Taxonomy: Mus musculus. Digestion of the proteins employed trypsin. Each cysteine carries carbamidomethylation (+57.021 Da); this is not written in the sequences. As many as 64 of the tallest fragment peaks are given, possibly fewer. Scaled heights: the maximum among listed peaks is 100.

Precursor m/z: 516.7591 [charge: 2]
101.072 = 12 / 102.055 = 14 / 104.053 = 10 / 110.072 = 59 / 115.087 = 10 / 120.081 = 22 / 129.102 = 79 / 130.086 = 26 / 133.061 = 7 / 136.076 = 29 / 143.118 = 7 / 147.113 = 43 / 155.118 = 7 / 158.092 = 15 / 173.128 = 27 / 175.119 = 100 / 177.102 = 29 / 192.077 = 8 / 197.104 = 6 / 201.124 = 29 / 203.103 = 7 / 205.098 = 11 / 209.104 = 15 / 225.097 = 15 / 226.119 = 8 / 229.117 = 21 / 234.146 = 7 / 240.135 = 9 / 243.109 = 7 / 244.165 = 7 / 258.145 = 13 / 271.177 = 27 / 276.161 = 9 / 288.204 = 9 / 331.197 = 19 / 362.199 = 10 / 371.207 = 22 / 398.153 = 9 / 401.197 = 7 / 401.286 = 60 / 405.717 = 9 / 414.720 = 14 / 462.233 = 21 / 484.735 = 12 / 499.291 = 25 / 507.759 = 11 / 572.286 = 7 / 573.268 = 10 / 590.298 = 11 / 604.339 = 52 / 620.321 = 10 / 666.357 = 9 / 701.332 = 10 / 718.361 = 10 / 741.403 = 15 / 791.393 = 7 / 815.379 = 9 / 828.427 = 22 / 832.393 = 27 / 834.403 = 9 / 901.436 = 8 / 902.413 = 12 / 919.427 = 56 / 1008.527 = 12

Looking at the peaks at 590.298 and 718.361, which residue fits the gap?
Gap 128.063: glutamine (Q), residue mass 128.059.

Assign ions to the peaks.
147.11: y1
462.23: y3
590.30: y4
718.36: y5
832.39: y6
919.43: y7
201.12: b2
129.10: y1-H2O
130.09: y1-NH3
258.15: y2-H2O
572.29: y4-H2O
573.27: y4-NH3
701.33: y5-NH3
815.38: y6-NH3
902.41: y7-NH3
173.13: a2
507.76: precursor-H2O(2+)
101.07: immonium Q
102.06: immonium E

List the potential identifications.
LSNQQWEK
Probability correct: 99%